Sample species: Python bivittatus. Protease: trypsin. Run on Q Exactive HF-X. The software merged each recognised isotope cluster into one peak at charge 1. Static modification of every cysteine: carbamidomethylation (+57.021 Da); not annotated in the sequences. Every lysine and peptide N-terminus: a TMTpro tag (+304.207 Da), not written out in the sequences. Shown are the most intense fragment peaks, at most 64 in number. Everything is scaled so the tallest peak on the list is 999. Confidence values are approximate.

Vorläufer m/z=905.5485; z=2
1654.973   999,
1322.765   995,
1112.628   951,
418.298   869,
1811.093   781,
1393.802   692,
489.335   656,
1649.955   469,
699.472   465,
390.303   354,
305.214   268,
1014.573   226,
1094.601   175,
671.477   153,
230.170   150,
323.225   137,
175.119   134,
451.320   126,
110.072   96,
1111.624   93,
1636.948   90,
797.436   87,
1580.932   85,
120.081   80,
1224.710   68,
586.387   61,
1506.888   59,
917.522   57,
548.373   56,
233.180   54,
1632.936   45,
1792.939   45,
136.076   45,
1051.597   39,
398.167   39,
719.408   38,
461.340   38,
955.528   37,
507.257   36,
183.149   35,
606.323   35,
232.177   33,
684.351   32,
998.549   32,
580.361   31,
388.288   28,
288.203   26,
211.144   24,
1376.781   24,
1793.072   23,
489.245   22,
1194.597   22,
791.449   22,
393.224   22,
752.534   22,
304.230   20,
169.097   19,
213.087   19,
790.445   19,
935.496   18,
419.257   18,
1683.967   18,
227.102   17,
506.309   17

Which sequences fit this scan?
IAPLPPPSQVLAFR 99%

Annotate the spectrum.
immonium F at 120.081; y1 at 175.119; whole tag at 305.214; a1 at 390.303; y3 at 393.224; b1 at 418.298; a2 at 461.340; b2 at 489.335; y4 at 506.309; int. PPPSQ at 507.257; b3 at 586.387; int. PPPSQV at 606.323; a4 at 671.477; b4 at 699.472; y8 at 917.522; y9 at 1014.573; y10-NH3 at 1094.601; y10 at 1111.624; y11 at 1224.710